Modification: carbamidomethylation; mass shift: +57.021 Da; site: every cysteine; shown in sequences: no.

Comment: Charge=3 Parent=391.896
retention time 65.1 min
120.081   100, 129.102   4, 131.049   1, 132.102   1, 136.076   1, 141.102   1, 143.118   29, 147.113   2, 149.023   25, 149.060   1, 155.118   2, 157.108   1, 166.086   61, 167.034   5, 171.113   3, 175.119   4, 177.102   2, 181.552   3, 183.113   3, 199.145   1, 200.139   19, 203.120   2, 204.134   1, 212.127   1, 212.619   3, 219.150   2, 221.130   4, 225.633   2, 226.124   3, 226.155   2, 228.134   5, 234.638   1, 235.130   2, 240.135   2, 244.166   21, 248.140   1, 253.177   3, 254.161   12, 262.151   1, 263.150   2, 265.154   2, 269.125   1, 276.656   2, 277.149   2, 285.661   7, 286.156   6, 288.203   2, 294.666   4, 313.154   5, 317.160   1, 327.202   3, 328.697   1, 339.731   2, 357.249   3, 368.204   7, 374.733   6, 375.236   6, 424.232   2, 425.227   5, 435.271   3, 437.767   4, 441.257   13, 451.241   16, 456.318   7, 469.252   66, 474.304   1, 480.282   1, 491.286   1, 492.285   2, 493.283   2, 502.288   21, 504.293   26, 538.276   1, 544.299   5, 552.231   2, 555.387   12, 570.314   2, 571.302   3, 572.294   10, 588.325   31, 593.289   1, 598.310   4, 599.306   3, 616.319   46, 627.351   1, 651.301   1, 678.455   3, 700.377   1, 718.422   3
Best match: GIERPFVLSR - 85%
PTMs: none; Share of listed intensity explained: 25%; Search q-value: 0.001; Protein: Neutral alpha-glucosidase AB (Ganab, Q8BHN3); Protein's organism: Mus musculus; Observed mass: 1172.666 Da; Peptide ends: one end was not made by the enzyme
What each peak is:
mz,ion
120.081,immonium F
143.118,a2
502.288,y8(2+)
375.236,y3
175.119,y1
437.767,y7(2+)
171.113,b2
718.422,y6
493.283,y8-H2O(2+)
157.108,y1-H2O
700.377,b6
262.151,y2
474.304,y4

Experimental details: Species sampled: Mus musculus. Recorded for this sample: strain: immortalized bone-marrow-derived macrophages (iBMDM); material: cells; genotype: wild type; treatment: Pam3CSK4 priming then transfected Kdo2-lipid A (double stimulation); time: 6 h priming then 24 h transfection. Protease for the digest: trypsin. Fragmentation: HCD; instrument: LTQ Orbitrap Elite.